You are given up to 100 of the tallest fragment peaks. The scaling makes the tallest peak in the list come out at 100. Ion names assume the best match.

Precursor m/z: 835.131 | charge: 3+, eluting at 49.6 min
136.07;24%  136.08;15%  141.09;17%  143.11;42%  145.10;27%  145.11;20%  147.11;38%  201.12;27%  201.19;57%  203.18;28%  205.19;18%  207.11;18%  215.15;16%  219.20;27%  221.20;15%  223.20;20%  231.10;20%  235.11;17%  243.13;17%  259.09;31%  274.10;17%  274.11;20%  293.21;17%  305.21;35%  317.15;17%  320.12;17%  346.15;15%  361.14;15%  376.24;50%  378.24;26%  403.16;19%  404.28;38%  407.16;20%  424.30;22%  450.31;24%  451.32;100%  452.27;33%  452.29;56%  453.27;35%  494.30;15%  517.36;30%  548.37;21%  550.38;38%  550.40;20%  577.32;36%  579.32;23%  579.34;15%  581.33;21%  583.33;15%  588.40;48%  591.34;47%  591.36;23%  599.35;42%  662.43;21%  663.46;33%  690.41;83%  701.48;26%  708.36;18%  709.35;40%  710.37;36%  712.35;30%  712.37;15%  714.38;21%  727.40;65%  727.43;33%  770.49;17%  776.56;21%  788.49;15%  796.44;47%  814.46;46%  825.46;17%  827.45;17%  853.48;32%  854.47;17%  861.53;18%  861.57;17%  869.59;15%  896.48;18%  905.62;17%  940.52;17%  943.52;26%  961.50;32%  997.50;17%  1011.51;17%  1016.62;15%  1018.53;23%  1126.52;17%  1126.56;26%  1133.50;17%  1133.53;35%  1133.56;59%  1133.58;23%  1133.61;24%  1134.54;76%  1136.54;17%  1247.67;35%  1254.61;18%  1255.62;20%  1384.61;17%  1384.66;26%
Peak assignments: 451.32 [y1], 550.38 [y2], 663.46 [y3], 776.56 [y4], 376.24 [b1], 591.34 [b4], 690.41 [b5], 853.48 [b6], 940.52 [b7], 1126.56 [b9], 1255.62 [b10], 1384.66 [b11], 305.21 [cleaved tag]
Sequences that fit: {"[iTRAQ8plex]-ASGAVYSGEEELTELLVK[iTRAQ8plex]": "99%"}
Modified residues: an iTRAQ 8-plex tag on the N-terminus and an iTRAQ 8-plex tag on K18; Formula: C97[13C]14H183N25[15N]2O37; Calculated monoisotopic mass: 2502.3679 Da; Intensity explained: 19%; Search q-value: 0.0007; Source protein: sphinganine-1-phosphate aldolase (SGPL1, A0ABI7XME8); Location: 248-265; Species: Felis catus; Stretches of unproven order: S2-A4, G8-E9, L12-E14

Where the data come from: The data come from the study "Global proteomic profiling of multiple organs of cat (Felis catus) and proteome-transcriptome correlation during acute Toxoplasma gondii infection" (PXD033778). The origin of the sample is Felis catus. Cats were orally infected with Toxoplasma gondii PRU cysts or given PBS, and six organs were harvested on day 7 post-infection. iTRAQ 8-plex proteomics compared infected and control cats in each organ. Experimental condition: time: 7 days post-infection. Digested with trypsin. Recorded on TripleTOF 5600.